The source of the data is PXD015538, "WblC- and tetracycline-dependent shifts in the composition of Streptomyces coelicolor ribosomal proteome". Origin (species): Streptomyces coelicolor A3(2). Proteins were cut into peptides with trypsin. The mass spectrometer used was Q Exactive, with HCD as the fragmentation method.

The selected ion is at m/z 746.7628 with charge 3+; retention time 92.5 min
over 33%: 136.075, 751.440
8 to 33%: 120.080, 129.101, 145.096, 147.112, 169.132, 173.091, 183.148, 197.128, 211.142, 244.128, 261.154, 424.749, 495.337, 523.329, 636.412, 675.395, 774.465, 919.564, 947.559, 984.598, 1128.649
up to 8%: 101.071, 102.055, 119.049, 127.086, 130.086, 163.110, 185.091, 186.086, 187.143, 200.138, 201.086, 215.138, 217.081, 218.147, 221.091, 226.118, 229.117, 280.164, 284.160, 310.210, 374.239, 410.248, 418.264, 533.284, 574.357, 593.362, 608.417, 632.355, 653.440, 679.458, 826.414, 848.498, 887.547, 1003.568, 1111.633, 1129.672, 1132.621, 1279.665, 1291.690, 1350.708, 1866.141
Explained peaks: 129.101 is y1-H2O; 130.086 is y1-NH3; 136.075 is immonium Y; 147.112 is y1; 169.132 is internal PV-CO; 183.148 is internal PL-CO; 185.091 is internal SP; 197.128 is internal PV; 211.142 is internal PL; 221.091 is internal YG; 229.117 is internal ID; 244.128 is y2-NH3; 261.154 is y2; 310.210 is internal PVI; 374.239 is y3; 410.248 is b3; 424.749 is b7²⁺; 495.337 is a4; 523.329 is b4; 574.357 is y5; 608.417 is a5; 636.412 is b5; 675.395 is y6; 751.440 is b6; 774.465 is y7; 848.498 is b7; 887.547 is y8; 919.564 is a8; 947.559 is b8; 984.598 is y9; 1111.633 is y11-NH3; 1128.649 is y11
What it could be: {"[Carbamidomethyl]-RPVIIDPVYGSPLVTSLINK": "likely, 70%"}
Observed mass: 2237.267 Da